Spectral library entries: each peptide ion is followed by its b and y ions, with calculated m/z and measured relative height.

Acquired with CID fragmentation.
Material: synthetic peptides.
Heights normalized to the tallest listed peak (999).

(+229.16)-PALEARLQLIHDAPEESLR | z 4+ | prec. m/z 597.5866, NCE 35
252.642/30 y_4(2+)
288.203/10 y_2
365.690/110 y_6(2+)
375.235/30 y_3
398.260/10 b_2
401.209/10 y_7(2+)
434.266/20 b_6(2+)
490.808/30 b_7(2+)
491.303/170 b_11(3+)
504.278/70 y_4
511.344/30 b_3
527.252/90 y_9(2+)
529.645/999 b_12(3+)
553.324/599 b_13(3+)
554.837/100 b_8(2+)
583.794/470 y_10(2+)
585.675/60 b_14(3+)
611.379/180 b_9(2+)
628.690/50 b_15(3+)
633.320/70 y_5
640.387/200 b_4
667.922/480 b_10(2+)
671.704/80 b_16(3+)
687.708/30 y_18(3+)
700.714/60 b_17(3+)
704.365/10 y_12(2+)
730.373/400 y_6
736.451/50 b_11(2+)
738.409/20 b_18(3+)
793.964/110 b_12(2+)
801.410/120 y_7
829.483/170 b_13(2+)
916.437/100 y_8
1053.496/10 y_9

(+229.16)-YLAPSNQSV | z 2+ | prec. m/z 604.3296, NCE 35
205.118/55 y_2
333.177/18 y_3
393.234/18 b_1
447.220/37 y_4
506.318/148 b_2
577.355/999 b_3
631.305/777 y_6
702.342/129 y_7
761.440/55 b_5
815.426/37 y_8
875.482/74 b_6
1003.541/203 b_7

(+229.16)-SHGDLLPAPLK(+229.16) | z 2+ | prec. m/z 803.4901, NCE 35
317.202/40 b_1
376.276/160 y_1
377.755/20 y_5(2+)
426.742/20 b_6(2+)
454.261/50 b_2
489.360/30 y_2
511.283/20 b_3
586.413/440 y_3
626.310/539 b_4
645.393/30 y_10(2+)
657.450/60 y_4
739.394/320 b_5
754.502/999 y_5
852.478/649 b_6
867.586/140 y_6
949.530/30 b_7
980.671/300 y_7
1020.568/170 b_8
1095.698/30 y_8
1117.620/20 b_9
1152.719/70 y_9
1230.704/60 b_10
1289.778/40 y_10

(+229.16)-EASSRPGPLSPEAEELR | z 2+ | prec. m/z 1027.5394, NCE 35
288.203/43 y_2
359.213/43 b_1
417.246/87 y_3
517.282/43 b_3
546.288/43 y_4
617.325/304 y_5
719.380/43 b_12(2+)
725.886/43 y_13(2+)
746.368/43 y_6
760.415/261 b_5
769.402/43 y_14(2+)
812.918/87 y_15(2+)
819.420/87 b_14(2+)
843.421/87 y_7
848.437/999 y_16(2+)
883.942/174 b_15(2+)
914.489/43 b_7
930.453/87 y_8
940.484/174 b_16(2+)
1011.542/43 b_8
1124.626/43 b_9
1140.589/87 y_10
1197.611/43 y_11
1211.658/87 b_10
1294.664/521 y_12
1437.754/391 b_12
1637.833/174 b_14
1766.876/434 b_15
1879.960/130 b_16

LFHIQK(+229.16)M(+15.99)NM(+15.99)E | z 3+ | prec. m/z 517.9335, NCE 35
261.160/37 b_2
295.096/222 y_2
398.219/259 b_3
409.139/222 y_3
457.220/259 y_5(2+)
498.813/740 b_6(2+)
511.303/148 b_4
556.174/148 y_4
572.331/370 b_7(2+)
577.791/296 y_7(2+)
629.352/518 b_8(2+)
639.361/333 b_5
646.320/407 y_8(2+)
702.870/999 b_9(2+)
719.855/148 y_9(2+)